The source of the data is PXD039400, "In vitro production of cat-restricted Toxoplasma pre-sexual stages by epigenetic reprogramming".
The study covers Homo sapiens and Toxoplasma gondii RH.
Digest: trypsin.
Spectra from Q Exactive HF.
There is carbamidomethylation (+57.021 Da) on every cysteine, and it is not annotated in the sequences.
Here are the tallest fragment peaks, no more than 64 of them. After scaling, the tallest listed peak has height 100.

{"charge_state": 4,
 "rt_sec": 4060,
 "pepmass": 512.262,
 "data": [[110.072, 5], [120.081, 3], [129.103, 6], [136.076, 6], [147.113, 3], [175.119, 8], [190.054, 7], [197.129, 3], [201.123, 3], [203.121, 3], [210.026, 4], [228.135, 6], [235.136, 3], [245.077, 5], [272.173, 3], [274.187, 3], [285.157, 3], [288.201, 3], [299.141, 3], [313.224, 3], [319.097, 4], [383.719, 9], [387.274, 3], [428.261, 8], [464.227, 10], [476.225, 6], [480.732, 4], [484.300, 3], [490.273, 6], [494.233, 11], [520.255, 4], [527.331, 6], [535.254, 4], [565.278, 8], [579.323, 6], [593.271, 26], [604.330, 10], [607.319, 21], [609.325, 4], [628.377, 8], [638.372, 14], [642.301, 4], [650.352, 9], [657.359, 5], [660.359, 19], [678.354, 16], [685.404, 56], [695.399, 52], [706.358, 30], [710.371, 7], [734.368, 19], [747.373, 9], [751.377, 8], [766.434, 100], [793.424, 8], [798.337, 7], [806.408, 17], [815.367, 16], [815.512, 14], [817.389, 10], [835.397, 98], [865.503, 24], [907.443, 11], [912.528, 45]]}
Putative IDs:
1) LGHADLAQDEMVAGGGHIVR | near certain, 99%
Elemental formula: C86H140N28O28S
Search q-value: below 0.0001
Protein: T-complex protein 1 subunit delta (BN1205_020320, B6KDJ0)
Location: 360-379
Organism: Toxoplasma gondii
Neutral mass: 2045.019 Da
Order taken from the database: L1-D5, D9-M11, G15-H17
Peak identities:
- 766.43: y8
- 695.40: y7
- 865.50: y9
- 607.32: b6
- 660.36: b7-18
- 806.41: b8
- 678.35: b7
- 638.37: y6
- 494.23: b5
- 383.72: y8^2
- 175.12: y1
- 579.32: a6
- 476.23: b5-18
- 228.14: internal VAG
- 110.07: H immonium
- 387.27: y3
- 274.19: y2
- 285.16: internal VAGG